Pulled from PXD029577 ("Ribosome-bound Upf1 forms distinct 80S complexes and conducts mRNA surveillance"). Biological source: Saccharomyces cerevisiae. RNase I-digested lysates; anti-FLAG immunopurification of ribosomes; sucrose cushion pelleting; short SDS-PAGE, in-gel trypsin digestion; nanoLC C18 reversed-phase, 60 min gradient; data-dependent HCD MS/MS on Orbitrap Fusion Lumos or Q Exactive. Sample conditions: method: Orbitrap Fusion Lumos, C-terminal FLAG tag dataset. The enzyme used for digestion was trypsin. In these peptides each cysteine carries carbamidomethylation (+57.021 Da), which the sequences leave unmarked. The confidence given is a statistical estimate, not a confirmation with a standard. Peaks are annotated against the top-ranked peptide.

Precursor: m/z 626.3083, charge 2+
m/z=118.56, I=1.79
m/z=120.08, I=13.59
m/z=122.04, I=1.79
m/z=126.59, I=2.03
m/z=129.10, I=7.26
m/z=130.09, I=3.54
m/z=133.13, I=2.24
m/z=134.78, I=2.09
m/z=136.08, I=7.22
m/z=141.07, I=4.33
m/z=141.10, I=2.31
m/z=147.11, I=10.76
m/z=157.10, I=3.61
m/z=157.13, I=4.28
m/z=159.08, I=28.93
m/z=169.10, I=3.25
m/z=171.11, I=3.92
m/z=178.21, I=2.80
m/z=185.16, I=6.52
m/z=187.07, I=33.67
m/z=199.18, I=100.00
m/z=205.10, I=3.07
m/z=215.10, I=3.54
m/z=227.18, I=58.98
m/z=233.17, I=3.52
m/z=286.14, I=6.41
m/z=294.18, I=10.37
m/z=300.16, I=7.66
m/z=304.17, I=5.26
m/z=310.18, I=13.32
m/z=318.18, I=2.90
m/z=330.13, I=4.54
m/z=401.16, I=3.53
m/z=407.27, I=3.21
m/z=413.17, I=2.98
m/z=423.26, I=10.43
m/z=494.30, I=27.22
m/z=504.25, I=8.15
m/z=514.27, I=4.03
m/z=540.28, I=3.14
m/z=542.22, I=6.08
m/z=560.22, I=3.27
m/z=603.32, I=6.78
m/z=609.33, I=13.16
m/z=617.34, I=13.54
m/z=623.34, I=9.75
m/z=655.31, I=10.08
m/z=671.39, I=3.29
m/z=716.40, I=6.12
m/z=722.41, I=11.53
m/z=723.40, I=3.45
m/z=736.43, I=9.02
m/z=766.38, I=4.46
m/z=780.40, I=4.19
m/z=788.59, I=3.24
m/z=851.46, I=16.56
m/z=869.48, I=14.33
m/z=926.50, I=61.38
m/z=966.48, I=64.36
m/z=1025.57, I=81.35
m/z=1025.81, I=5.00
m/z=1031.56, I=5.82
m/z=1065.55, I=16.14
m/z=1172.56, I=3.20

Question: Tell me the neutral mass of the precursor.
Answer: By the relation M = (m/z − 1.00728) × 2, M is 1250.602 Da.

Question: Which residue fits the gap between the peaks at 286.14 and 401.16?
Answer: They sit 115.02 apart, and that matches aspartate (D) (residue mass 115.03).

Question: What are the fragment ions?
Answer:
147.11 → y1
294.18 → y2
407.27 → y3
494.30 → y4
623.34 → y5
736.43 → y6
851.46 → y7
966.48 → y8
1065.55 → y9
187.07 → b2
286.14 → b3
401.16 → b4
129.10 → y1-H2O
130.09 → y1-NH3
159.08 → a2
330.13 → int. VDD
120.08 → imm F

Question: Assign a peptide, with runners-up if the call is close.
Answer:
#1 DAVDDLESLFK, probability 0.99

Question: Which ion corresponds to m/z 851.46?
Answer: The signal at m/z 851.46 corresponds to y7, namely the last 7 residues (DLESLFK), charge 1+.

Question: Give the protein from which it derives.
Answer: Alanine--tRNA ligase, mitochondrial (ALA1, P40825), residues 968 to 978.